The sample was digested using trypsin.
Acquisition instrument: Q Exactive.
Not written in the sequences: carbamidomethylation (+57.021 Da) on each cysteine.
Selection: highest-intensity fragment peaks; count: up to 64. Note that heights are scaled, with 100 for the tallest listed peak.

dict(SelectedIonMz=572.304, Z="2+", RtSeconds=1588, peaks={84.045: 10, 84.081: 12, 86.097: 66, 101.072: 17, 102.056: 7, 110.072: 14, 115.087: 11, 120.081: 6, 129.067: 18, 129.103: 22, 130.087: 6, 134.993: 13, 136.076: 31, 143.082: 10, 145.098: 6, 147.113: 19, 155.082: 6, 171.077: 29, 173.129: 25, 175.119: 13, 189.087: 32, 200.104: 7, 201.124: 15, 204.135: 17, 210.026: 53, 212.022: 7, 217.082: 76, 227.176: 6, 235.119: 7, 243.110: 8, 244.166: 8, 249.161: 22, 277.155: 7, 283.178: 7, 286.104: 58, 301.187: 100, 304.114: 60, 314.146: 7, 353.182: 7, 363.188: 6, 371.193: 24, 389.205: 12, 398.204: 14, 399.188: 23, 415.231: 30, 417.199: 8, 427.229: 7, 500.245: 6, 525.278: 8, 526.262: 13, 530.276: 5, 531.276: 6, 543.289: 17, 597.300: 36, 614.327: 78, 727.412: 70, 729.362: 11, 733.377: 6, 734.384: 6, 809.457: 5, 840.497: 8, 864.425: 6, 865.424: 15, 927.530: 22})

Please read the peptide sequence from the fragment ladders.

The precursor at m/z 572.304, charge 2+, has a neutral mass of 1142.593 Da.

y-ion ladder, read starting at the C-terminus, from H2O plus a proton (19.018):
y1 147.113: +128.095 = K
y2 204.135: +57.022 = G
y3 301.187: +97.052 = P
y4 415.231: +114.044 = N
y5 543.289: +128.058 = Q
y6 614.327: +71.038 = A
y7 727.412: +113.085 = L/I
y8 840.497: +113.085 = L/I
y9 927.530: +87.033 = S
How far from the last y ion to MH+? 216.07 = possibly D + T, or E + S (order not shown)

b series read N-terminus first; origin at a proton (1.007):
b2 217.082: +216.075 = possibly D + T, or E + S (order not shown)
b3 304.114: +87.032 = S
b4 417.199: +113.085 = L/I

What the steps support is <216.075>SLLAQNPGK; they leave the rest open. Each L may be isoleucine.

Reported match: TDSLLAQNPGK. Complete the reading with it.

The gap of 216.075 is TD, calculated 216.075.
The whole peptide comes to 1142.593 Da, against 1142.593 measured.

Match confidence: almost certain, 99%
What each peak is:
84.045  Q-NH3 immonium
84.081  K-NH3 immonium
86.097  L/I immonium
101.072  Q immonium
129.103  y1-H2O
130.087  y1-NH3
147.113  y1
155.082  PG internal
173.129  SL-CO internal
189.087  a2
200.104  AQ internal
201.124  SL internal
204.135  y2
217.082  b2
227.176  LL internal
243.110  QN internal
283.178  y3-H2O
286.104  b3-H2O
301.187  y3
304.114  b3
314.146  AQN internal
389.205  a4
398.204  y4-NH3
399.188  b4-H2O
415.231  y4
417.199  b4
427.229  LAQN internal
526.262  y5-NH3
543.289  y5
597.300  y6-NH3
614.327  y6
727.412  y7
840.497  y8
927.530  y9